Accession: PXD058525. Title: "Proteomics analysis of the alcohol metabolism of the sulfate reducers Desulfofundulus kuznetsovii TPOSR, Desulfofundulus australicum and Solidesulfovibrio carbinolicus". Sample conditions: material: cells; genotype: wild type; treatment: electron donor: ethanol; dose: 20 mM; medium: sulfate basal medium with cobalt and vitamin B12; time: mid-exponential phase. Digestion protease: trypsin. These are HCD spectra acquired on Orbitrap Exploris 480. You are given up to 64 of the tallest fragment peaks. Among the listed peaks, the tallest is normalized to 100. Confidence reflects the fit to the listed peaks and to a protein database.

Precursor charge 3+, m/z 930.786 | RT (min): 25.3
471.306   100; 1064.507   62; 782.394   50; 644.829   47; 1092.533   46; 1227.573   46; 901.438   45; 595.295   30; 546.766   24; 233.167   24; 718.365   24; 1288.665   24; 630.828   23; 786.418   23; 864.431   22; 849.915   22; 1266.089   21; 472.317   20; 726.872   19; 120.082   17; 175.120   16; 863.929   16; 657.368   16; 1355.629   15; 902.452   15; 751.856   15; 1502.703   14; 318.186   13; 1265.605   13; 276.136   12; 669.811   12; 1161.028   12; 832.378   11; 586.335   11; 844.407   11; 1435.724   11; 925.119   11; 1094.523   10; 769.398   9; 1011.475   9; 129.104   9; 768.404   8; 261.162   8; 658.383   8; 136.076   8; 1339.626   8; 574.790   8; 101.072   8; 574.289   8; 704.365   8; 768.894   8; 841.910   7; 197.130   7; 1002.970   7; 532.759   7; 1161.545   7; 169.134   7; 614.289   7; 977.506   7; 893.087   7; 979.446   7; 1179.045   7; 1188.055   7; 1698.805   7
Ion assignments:
- y1, 175.120
- y4, 471.306
- y5, 586.335
- y6, 657.368
- y7, 786.418
- y8, 901.438
- y9, 1064.507
- y9^2+, 532.759
- y10, 1227.573
- y10^2+, 614.289
- y11, 1355.629
- y12, 1502.703
- y12^2+, 751.856
- y14, 1698.805
- y14^2+, 849.915
- y17^2+, 1011.475
- y22^2+, 1265.605
- y23^3+, 893.087
- b2, 261.162
- b3, 318.186
- b7, 769.398
- b9, 977.506
- b10, 1092.533
- b10^2+, 546.766
- b11^2+, 595.295
- b12, 1288.665
- b12^2+, 644.829
- b13, 1435.724
- b13^2+, 718.365
- b14^2+, 782.394
- b15^2+, 863.929
- b17^2+, 1002.970
- y7-H2O, 768.404
- y11-NH3^2+, 669.811
- y20-NH3^2+, 1179.045
- a2, 233.167
- prec-NH3^3+, 925.119
- int(PV-CO), 169.134
- int(PV), 197.130
- int(FQ), 276.136
- imm Q, 101.072
- imm F, 120.082
- imm Y, 136.076
- b15^2+ iso1, 864.431
Candidate: IFGVQSHHADPVFQYYDEADPAKR [very high]
Calculated monoisotopic mass: 2789.3198 Da | Matched intensity: 80% | Cleavages seen: 17 of 23 | Measured neutral mass: 2789.336 Da